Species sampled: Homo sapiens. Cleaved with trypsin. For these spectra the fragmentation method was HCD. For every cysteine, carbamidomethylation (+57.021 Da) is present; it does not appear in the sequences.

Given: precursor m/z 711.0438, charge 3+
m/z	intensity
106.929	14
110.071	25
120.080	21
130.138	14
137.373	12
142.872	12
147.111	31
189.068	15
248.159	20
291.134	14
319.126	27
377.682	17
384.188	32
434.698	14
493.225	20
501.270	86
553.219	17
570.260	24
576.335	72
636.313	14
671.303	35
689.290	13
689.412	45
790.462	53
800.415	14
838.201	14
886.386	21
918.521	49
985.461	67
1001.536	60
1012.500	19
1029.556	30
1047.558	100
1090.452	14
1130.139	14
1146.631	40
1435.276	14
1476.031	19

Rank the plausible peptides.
{"[+42.0106]-VNQWTTNVVEQTLSQLTK": "fairly confident, 90%"}

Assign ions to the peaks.
1047.558 y9 | 576.335 y5 | 985.461 b8 | 790.462 y7 | 918.521 y8 | 689.412 y6 | 1146.631 y10 | 671.303 b5 | 384.188 b3 | 147.111 y1 | 1029.556 y9-18 | 570.260 b4 | 886.386 b7 | 248.159 y2

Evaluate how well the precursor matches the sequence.
The calculated m/z comes out at 711.0392, for an error of +6.5 ppm.